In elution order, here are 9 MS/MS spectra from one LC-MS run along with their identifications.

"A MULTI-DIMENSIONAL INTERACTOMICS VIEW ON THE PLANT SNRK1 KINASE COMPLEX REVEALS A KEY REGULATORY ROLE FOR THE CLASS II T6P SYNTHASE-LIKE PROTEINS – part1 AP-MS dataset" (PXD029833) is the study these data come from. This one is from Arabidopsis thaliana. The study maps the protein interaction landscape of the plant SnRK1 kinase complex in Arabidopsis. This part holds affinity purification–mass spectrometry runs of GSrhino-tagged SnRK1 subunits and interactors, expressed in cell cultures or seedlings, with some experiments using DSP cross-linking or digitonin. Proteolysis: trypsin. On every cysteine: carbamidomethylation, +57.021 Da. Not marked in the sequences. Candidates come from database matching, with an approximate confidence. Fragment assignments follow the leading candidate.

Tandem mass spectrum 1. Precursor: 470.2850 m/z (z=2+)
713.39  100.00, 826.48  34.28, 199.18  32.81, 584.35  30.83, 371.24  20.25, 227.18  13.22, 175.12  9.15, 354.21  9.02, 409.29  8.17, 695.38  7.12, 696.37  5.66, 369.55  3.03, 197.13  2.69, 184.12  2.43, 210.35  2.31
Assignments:
* 175.12 = y1 +R
* 371.24 = y3 +PV
* 584.35 = y5 +NV
* 713.39 = y6 +E
* 826.48 = y7 +L
* 227.18 = b2 +IL
* 354.21 = y3-NH3
* 695.38 = y6-H2O
* 696.37 = y6-NH3
* 199.18 = a2
* 197.13 = VP internal
Top candidate: ILENVPVR
Confidence: 0.99

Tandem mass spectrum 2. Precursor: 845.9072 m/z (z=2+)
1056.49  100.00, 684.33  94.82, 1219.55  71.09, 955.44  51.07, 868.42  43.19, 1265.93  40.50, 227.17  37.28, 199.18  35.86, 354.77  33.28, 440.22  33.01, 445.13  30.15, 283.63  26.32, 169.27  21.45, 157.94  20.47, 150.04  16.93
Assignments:
* 684.33 = y6
* 868.42 = y8 +PS
* 955.44 = y9 +S
* 1056.49 = y10 +T
* 1219.55 = y11 +Y
* 227.17 = b2 +IL
* 199.18 = a2
Top candidate: ILMNYTSPSPHDSTK
Confidence: 0.90

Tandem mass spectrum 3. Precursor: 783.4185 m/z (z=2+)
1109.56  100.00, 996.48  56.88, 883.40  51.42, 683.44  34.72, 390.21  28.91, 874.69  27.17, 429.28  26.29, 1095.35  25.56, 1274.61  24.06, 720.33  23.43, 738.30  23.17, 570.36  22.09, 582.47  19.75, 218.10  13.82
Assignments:
* 390.21 = y3 +QSR
* 720.33 = y6 +SQD
* 883.40 = y7 +Y
* 996.48 = y8 +I
* 1109.56 = y9 +L
* 570.36 = b6
* 683.44 = b7 +I
Top candidate: KGSAILIYSQDQSR
Confidence: 0.90

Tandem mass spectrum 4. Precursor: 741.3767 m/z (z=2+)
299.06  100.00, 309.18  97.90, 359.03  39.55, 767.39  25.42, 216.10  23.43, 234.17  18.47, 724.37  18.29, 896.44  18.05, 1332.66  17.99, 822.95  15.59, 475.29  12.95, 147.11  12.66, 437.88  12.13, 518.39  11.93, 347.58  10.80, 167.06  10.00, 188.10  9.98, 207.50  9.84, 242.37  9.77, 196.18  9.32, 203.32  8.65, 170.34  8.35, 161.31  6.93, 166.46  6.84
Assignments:
* 147.11 = y1 +K
* 475.29 = y4 +QSL
* 767.39 = y6 +YE
* 896.44 = y7 +E
* 216.10 = b2 +NT
* 188.10 = a2
Top candidate: NTLEKEYEQSLK
Confidence: 0.90

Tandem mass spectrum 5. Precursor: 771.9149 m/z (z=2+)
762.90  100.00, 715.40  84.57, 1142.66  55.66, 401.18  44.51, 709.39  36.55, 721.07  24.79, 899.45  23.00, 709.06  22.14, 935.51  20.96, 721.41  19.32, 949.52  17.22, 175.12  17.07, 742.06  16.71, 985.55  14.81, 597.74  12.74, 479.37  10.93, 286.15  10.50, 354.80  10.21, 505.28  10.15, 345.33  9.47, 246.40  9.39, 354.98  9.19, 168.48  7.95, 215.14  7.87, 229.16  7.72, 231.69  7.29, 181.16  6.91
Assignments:
* 175.12 = y1 +R
* 1142.66 = y11
* 286.15 = b2 +RE
* 401.18 = b3 +D
* 899.45 = b8
* 762.90 = prec-H2O²⁺
* 215.14 = TL internal
Top candidate: REDGTLLNPAITSR
Confidence: 0.90

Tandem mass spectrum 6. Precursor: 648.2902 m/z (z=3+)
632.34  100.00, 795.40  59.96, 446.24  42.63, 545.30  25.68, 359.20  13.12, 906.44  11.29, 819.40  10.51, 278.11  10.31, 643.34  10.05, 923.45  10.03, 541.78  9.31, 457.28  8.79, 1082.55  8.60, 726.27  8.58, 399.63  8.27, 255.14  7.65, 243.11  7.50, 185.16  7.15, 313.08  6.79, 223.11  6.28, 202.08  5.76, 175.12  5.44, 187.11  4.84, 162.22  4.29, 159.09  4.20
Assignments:
* 175.12 = y1 +R
* 359.20 = y3 +SP
* 446.24 = y4 +S
* 545.30 = y5 +V
* 632.34 = y6 +S
* 795.40 = y7 +Y
* 923.45 = y8 +Q
* 202.08 = b2 +NS
* 255.14 = y2-NH3
* 726.27 = b6-NH3
* 187.11 = SV internal
* 243.11 = NQ internal
* 278.11 = YN internal
Top candidate: NSQSYYYNQYSVSSPR
Confidence: 0.99

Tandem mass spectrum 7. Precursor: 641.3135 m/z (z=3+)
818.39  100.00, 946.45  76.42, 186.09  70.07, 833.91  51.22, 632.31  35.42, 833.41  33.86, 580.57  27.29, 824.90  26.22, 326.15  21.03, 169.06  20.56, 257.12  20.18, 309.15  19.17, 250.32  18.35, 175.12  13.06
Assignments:
* 175.12 = y1 +R
* 632.31 = y5
* 818.39 = y6 +W
* 946.45 = y7 +Q
* 833.41 = y14²⁺
* 186.09 = b2 +AN
* 257.12 = b3 +A
* 169.06 = b2-NH3
* 326.15 = PNN internal
* 833.91 = y14²⁺+i
Top candidate: ANAPPSPNNIQWNQSQR
Confidence: 0.90

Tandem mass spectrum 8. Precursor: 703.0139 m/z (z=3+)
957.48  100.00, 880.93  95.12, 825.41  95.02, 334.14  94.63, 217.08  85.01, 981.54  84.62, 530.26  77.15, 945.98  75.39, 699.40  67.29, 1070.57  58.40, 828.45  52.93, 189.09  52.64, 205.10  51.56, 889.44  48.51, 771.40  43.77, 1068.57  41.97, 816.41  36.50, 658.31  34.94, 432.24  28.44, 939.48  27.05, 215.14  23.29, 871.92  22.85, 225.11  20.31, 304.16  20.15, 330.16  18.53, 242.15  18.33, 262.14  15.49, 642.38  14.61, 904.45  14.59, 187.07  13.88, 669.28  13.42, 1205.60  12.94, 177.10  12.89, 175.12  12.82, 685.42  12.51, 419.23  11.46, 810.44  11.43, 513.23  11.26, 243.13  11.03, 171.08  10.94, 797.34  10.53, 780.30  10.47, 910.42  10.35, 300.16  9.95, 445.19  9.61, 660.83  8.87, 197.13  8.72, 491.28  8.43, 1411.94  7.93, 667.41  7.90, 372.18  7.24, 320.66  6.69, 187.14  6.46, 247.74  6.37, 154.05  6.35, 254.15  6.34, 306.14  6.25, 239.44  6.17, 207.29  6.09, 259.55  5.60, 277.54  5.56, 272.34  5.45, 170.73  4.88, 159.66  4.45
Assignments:
* 175.12 = y1 +R
* 304.16 = y2 +E
* 530.26 = y4 +PE
* 658.31 = y5 +Q
* 771.40 = y6 +L
* 981.54 = y8 +PI
* 491.28 = y8²⁺
* 1068.57 = y9 +S
* 660.83 = y11²⁺ +DH
* 825.41 = y14²⁺ +SEL
* 889.44 = y15²⁺ +Q
* 945.98 = y16²⁺ +I
* 217.08 = b2 +SE
* 330.16 = b3 +I
* 513.23 = y4-NH3
* 320.66 = y5-H2O²⁺
* 816.41 = y14-H2O²⁺
* 880.93 = y15-NH3²⁺
* 189.09 = a2
* 215.14 = EI-CO internal
* 242.15 = IQ internal
* 243.13 = EI internal
* 445.19 = SELD internal
Top candidate: SEIQSELDHSPILQPEER
Confidence: 0.99

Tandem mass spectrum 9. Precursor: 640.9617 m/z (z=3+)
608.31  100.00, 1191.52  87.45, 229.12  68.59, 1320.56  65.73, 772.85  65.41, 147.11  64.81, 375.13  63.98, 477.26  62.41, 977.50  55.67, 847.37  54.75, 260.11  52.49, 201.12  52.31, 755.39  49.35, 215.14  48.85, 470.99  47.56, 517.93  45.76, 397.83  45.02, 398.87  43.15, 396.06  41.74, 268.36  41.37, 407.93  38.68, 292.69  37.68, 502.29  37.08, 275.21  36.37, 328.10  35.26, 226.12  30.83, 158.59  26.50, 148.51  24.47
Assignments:
* 147.11 = y1 +K
* 275.21 = y2 +K
* 477.26 = y4 +SD
* 608.31 = y5 +M
* 755.39 = y6 +F
* 1191.52 = y10
* 1320.56 = y11 +E
* 229.12 = b2 +ID
* 772.85 = y13-NH3²⁺
* 201.12 = a2
* 260.11 = MQ internal
* 375.13 = DMQ internal
Top candidate: IDMQLESGEYFMSDKK
Confidence: 0.99